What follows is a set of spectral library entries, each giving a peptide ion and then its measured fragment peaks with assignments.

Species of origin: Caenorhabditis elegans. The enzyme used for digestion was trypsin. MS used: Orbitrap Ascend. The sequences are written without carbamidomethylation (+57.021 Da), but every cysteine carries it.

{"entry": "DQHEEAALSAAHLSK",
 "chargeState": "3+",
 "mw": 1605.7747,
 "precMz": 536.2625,
 "peaks": [[101.071, 0.06, "immonium Q"], [102.055, 0.06, "immonium E"], [110.071, 0.13, "immonium H"], [120.565, 0.07], [120.570, 0.13], [129.102, 0.19, "y1-H2O"], [130.086, 0.09, "y1-NH3"], [136.076, 0.06], [143.481, 0.07], [147.113, 0.17, "y1"], [149.045, 0.25], [157.134, 0.06], [171.076, 0.10], [173.129, 0.06], [175.119, 0.12], [178.053, 0.05], [201.123, 0.12], [203.066, 0.09], [213.124, 0.08], [216.098, 0.11, "a2"], [221.084, 0.13], [223.064, 0.06], [230.150, 0.07], [234.145, 0.08, "y2"], [244.093, 0.06, "b2"], [245.077, 0.08], [248.160, 0.32], [258.145, 0.74], [281.051, 1.00], [286.140, 0.25], [299.062, 0.66], [300.118, 0.06], [313.685, 0.06, "y6++"], [341.018, 0.10], [344.977, 0.06], [347.229, 0.22, "y3"], [356.144, 0.05], [357.201, 0.19, "y7++"], [359.028, 0.07], [367.173, 0.08, "SAAH internal"], [377.162, 0.05], [381.151, 0.07, "b3"], [391.159, 0.07, "b7++"], [391.665, 0.14], [400.180, 0.21], [408.692, 0.12], [413.743, 0.10, "y8++"], [414.199, 0.19], [415.037, 0.47], [430.240, 0.09], [447.182, 0.06], [455.235, 0.11, "y13+++"], [455.696, 0.08], [460.313, 0.20], [464.208, 0.18], [480.257, 0.11], [482.310, 0.06], [484.287, 0.14, "y4"], [489.728, 0.08], [491.921, 0.06], [492.252, 0.09], [494.239, 0.16], [500.246, 0.06], [501.229, 0.09], [501.278, 0.22], [503.107, 0.49], [507.280, 0.06], [510.194, 0.07, "b4"], [519.140, 0.14], [524.919, 0.08], [530.263, 0.18, "prec-H2O+++"], [531.350, 0.29], [539.332, 0.11], [555.325, 0.27, "y5"], [565.276, 0.42], [571.266, 0.07], [606.361, 0.07], [614.362, 0.15], [626.362, 0.32, "y6"], [639.235, 0.13, "b5"], [640.376, 0.18], [660.394, 0.20], [678.363, 0.18], [682.351, 0.19, "y13++"], [685.307, 0.15], [693.395, 0.07], [710.274, 0.33, "b6"], [713.395, 0.87, "y7"], [753.320, 0.05, "a7"], [753.461, 0.05], [759.400, 0.11], [775.419, 0.31], [781.311, 0.89, "b7"], [799.353, 0.10], [826.480, 0.18, "y8"], [890.448, 0.15], [894.392, 0.12, "b8"], [927.409, 0.16], [963.419, 0.05, "b9-H2O"], [977.477, 0.23]]}
Posterior probability: 0.90